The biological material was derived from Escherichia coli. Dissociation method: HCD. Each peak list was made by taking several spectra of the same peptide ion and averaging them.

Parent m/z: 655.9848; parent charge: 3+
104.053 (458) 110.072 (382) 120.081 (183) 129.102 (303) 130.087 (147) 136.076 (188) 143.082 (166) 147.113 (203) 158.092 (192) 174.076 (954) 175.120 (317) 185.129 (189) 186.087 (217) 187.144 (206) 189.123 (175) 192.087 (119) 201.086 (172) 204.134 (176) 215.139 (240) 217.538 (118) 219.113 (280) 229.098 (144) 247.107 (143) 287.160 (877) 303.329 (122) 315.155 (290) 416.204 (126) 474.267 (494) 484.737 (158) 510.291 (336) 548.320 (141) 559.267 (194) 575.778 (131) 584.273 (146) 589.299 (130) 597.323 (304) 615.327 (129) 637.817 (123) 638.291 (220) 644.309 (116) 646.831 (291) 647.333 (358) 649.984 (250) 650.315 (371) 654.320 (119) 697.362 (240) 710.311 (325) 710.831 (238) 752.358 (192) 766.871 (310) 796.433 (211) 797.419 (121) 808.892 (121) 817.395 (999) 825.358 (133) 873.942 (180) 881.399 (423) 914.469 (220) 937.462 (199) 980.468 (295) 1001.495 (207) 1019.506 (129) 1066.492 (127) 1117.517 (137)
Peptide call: (+162.05)-GITINTSHVEYDTPTR
Confidence: 0.99
Modifications: a hexose on the N-terminus | Formula: C83H132N22O33 | Calculated monoisotopic mass: 1964.9327 Da | Residues the ladder does not order: I4-S7, T13-T15
Explained peaks:
mz,ion
175.120,y(1)
474.267,y(4)
589.299,y(5)
752.358,y(6)
881.399,y(7)
980.468,y(8)
559.267,y(9)^2+
766.871,y(13)^2+
817.395,y(14)^2+
873.942,y(15)^2+
158.092,y(1)-NH3
315.155,b(2)-H2O
416.204,b(3)-H2O
644.309,b(5)-NH3
484.737,b(8)-H2O^2+
192.087,a(1)
649.984,parent-H2O^3+
650.315,parent-NH3^3+
110.072,imm. H
136.076,imm. Y